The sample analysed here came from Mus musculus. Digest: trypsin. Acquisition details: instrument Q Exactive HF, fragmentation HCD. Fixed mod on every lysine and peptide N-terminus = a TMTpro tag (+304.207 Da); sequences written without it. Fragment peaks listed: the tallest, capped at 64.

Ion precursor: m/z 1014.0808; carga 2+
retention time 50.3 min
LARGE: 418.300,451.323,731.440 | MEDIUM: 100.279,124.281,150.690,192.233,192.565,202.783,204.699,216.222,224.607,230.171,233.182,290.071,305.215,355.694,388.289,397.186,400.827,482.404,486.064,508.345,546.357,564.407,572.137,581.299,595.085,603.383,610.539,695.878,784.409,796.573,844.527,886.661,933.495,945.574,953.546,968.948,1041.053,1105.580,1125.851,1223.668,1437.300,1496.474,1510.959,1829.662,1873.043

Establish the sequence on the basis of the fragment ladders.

For precursor m/z 1014.0808 and charge 2+: neutral mass 2026.147 Da.

Here is the y series, read from the C-terminus and starting from water plus a proton (19.018):
y1 451.323: +432.305 = K(+304.21)
y2 564.407: +113.084 = L/I
y ion 953.546: +389.139 = a gap, left open
Step from the final y ion to the whole peptide (MH+): 1073.61 = a gap, left open

b series read N-terminus first; origin at a proton (1.007):
b1 418.300: +417.293 = L/I with the terminal +304.21
b2 546.357: +128.057 = Q
b3 603.383: +57.026 = G
b4 731.440: +128.057 = Q
b5 844.527: +113.087 = L/I
b6 945.574: +101.047 = T

Given the precursor mass, the b ion at 945.574 and the y ion at 953.546 break bonds that are 129.04 apart: E

So far the sequence reads LQGQLTE(389.139 Da)LK, with masses in place of the unread parts. L stands for leucine or isoleucine, which have the same mass.

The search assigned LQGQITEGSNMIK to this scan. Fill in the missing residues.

389.139: GSNM, 389.137 by calculation
Total: 2026.138 Da calculated, 2026.147 Da from the precursor.

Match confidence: 99%
Assigned peaks: 451.323: y1 | 564.407: y2 | 953.546: y6 | 418.300: b1 | 546.357: b2 | 603.383: b3 | 731.440: b4 | 844.527: b5 | 945.574: b6 | 305.215: intact tag